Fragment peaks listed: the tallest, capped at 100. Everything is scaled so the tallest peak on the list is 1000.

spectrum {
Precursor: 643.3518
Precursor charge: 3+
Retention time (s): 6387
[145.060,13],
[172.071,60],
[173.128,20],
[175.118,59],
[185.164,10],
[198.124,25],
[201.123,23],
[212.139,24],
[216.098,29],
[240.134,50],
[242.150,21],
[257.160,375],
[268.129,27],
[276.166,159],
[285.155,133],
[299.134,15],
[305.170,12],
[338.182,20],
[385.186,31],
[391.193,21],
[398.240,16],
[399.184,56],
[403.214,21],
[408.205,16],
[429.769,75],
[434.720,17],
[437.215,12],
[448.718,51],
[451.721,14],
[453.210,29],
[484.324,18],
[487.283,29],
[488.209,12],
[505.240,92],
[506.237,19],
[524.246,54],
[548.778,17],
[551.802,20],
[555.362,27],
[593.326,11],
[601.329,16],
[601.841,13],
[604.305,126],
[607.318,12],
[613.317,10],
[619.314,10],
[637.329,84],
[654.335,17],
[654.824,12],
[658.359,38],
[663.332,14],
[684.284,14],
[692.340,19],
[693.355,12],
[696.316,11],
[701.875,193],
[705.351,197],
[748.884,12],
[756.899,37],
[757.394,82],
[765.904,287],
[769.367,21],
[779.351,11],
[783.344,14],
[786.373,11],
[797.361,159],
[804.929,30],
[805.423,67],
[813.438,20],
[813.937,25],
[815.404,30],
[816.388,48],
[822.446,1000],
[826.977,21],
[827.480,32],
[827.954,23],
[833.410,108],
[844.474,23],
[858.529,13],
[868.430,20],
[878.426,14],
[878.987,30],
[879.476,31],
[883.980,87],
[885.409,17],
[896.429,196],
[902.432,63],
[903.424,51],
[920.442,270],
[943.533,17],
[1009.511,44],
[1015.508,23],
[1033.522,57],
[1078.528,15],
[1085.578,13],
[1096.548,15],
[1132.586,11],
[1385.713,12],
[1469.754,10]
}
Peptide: [+57.0215]-NILQSNVEDRFPAVLR 0.85
Modified residues: carbamidomethylation on the N-terminus | Monoisotopic mass: 1927.0276 Da | Intensity explained: 47% | Precursor neutral mass: 1927.034 Da
Ions assigned:
| m/z | ion |
|---|---|
| 172.07 | b1 |
| 175.12 | y1 |
| 216.10 | int. QS |
| 242.15 | int. LQ |
| 257.16 | a2 |
| 268.13 | b2-NH3 |
| 285.16 | b2 |
| 398.24 | b3 |
| 429.77 | y7²⁺ |
| 487.28 | y8²⁺ |
| 551.80 | y9²⁺ |
| 555.36 | y5 |
| 658.36 | y11²⁺ |
| 693.36 | y12-NH3²⁺ |
| 701.88 | y12²⁺ |
| 756.90 | y13-H2O²⁺ |
| 757.39 | y13-NH3²⁺ |
| 765.90 | y13²⁺ |
| 813.44 | y14-H2O²⁺ |
| 813.94 | y14-NH3²⁺ |
| 822.45 | y14²⁺ |
| 858.53 | y7 |
| 878.99 | y15²⁺ |
| 1085.58 | y9-NH3 |
| 1385.71 | y12-NH3 |

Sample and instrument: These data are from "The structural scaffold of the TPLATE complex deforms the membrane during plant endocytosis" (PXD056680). The sample was prepared from Arabidopsis thaliana. Proteins were proteolysed with trypsin.